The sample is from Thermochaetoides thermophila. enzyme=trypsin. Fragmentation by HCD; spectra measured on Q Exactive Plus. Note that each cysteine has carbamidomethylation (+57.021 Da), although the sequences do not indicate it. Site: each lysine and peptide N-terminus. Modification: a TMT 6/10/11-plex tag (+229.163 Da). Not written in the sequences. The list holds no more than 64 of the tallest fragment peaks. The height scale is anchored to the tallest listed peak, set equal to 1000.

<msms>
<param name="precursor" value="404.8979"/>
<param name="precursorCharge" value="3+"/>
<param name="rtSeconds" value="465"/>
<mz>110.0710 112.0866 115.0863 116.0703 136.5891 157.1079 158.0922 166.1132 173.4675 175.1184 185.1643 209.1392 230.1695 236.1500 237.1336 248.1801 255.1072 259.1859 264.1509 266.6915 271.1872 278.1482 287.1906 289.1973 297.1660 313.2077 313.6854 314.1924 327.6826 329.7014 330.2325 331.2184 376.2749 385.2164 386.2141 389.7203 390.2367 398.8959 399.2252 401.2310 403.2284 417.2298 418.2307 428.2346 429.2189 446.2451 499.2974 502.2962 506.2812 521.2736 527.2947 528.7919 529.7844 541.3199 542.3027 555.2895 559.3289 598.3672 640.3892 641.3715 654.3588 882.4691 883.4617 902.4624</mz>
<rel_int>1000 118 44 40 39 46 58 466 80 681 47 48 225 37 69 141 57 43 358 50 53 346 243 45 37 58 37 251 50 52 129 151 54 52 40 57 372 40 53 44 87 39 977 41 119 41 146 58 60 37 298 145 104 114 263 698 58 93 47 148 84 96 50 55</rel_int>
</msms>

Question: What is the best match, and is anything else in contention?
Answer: GMHVIDRR
Probability: 99%
Other possibilities: none found

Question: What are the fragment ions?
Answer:
- y1, 175.12
- y2, 331.22
- y2^2, 166.11
- y3, 446.25
- y4, 559.33
- y5^2, 329.70
- b1, 287.19
- b2, 418.23
- b3, 555.29
- b3^2, 278.15
- b4, 654.36
- b4^2, 327.68
- b6, 882.47
- y1-H2O, 157.11
- y1-NH3, 158.09
- y2-H2O, 313.21
- y2-NH3, 314.19
- y3-H2O, 428.23
- y3-NH3, 429.22
- y4-H2O, 541.32
- y4-NH3, 542.30
- y5-H2O, 640.39
- y5-NH3, 641.37
- y6-NH3^2, 389.72
- a2, 390.24
- a3, 527.29
- prec-H2O^3, 398.90
- prec-NH3^3, 399.23
- int HV-CO, 209.14
- int HV, 237.13
- int IDR, 385.22
- immonium H, 110.07
- immonium R-NH3, 112.09
- tag ion, 230.17

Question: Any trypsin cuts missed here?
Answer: 1, namely after R7.

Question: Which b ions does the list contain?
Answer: b1, b2, b3, b4 and b6.